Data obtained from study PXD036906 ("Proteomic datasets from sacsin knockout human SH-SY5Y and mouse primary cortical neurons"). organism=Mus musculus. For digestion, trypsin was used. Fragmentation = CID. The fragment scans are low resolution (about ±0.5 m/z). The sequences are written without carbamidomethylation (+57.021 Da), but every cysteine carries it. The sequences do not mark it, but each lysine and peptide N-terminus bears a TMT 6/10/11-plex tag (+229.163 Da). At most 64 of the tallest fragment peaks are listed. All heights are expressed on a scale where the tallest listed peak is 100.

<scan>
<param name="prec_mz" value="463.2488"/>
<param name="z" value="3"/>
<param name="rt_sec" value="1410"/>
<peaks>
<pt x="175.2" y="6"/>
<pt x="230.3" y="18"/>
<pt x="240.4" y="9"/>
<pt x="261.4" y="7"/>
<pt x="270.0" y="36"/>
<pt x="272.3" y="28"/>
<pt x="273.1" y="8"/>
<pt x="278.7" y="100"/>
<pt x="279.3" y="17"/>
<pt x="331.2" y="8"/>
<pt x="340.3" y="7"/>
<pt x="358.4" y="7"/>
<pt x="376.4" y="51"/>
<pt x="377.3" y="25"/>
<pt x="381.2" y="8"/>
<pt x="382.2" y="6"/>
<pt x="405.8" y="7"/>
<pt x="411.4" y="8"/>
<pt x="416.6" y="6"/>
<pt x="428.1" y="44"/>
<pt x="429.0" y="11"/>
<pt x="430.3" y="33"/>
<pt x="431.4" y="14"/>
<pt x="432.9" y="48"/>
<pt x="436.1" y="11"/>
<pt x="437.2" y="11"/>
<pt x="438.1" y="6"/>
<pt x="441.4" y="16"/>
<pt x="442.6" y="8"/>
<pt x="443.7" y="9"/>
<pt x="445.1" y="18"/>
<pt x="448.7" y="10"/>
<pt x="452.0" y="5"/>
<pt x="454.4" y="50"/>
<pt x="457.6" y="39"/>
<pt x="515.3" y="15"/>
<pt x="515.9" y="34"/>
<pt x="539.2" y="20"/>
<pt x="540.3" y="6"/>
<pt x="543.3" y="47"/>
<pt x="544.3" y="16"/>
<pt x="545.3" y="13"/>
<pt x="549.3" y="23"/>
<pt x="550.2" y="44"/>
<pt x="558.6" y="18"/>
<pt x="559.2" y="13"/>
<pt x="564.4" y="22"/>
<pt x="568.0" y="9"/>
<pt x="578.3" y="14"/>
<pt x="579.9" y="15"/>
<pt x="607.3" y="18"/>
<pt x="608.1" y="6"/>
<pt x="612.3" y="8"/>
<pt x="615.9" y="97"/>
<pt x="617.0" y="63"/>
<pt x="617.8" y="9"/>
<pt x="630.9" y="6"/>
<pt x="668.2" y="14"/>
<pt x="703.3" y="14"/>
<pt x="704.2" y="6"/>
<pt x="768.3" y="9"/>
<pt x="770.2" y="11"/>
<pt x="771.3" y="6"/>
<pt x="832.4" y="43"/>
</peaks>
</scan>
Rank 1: EALCEQRPR
Confidence: 99%
Other candidates: none found
PTMs: only the fixed ones
Formula: C54[13C]4H99N18[15N]O18S
Calculated monoisotopic mass: 1386.7241 Da
Precursor mass error: +0.4 ppm
Share of listed intensity explained: 34%
Bond coverage: 7 of 8
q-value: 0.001
Measured neutral mass: 1386.725 Da
Residues the ladder does not order: E1-A2
Explained peaks:
175.2,y1
272.3,y2
278.7,y4(2+)
331.2,a1
428.1,y3
429.0,y3 isotope
430.3,b2
457.6,precursor-18(3+)
515.3,y8(2+) or a3
543.3,b3
544.3,b3 isotope
558.6,b7(2+)
607.3,b8(2+)
703.3,b4
704.2,b4 isotope
832.4,b5